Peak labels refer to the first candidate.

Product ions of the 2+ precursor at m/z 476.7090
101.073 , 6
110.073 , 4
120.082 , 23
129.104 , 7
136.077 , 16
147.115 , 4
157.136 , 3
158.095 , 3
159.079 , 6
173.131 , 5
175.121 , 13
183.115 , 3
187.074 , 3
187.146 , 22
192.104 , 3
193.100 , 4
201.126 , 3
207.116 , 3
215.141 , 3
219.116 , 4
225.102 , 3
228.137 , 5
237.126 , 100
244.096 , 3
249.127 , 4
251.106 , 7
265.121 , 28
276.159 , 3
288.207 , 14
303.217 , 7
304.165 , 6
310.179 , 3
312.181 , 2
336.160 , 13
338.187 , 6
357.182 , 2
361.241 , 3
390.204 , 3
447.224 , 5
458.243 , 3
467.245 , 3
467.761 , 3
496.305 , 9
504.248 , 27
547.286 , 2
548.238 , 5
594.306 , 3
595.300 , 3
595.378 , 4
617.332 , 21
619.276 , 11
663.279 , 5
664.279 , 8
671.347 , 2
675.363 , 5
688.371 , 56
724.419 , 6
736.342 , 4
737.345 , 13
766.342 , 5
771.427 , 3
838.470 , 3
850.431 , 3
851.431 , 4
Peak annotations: 175.12 -> y1+, 304.17 -> y2+, 548.24 -> y4+, 619.28 -> y5+, 766.34 -> y6+, 187.07 -> b2+, 158.10 -> y1-NH3+, 159.08 -> a2+, 120.08 -> immonium F
Putative peptide: DAFAEDER
Confidence: 0.90
PTMs: none
Share of listed intensity explained: 13%
Bond coverage: 5 of 7
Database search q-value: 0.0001
Taxon: Leuconostoc gelidum
Apparently also in the isolation window: LNEVAIHR [z=2] - 228.14 -> b2+, 312.18 -> y2+, 357.18 -> b3+, 496.31 -> y4+, 595.38 -> y5+, 724.42 -> y6+

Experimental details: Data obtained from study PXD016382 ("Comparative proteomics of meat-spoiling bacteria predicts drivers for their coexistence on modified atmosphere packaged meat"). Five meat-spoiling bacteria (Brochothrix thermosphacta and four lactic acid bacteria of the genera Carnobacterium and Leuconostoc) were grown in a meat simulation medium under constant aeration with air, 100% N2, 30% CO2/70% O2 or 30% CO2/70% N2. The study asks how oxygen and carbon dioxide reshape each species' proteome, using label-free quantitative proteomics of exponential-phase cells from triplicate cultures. Conditions of this sample: material: bacterial cells; medium: meat simulation medium; time: exponential growth phase. The proteins had been digested by trypsin. The instrument was Q Exactive HF-X, and the fragmentation method was HCD.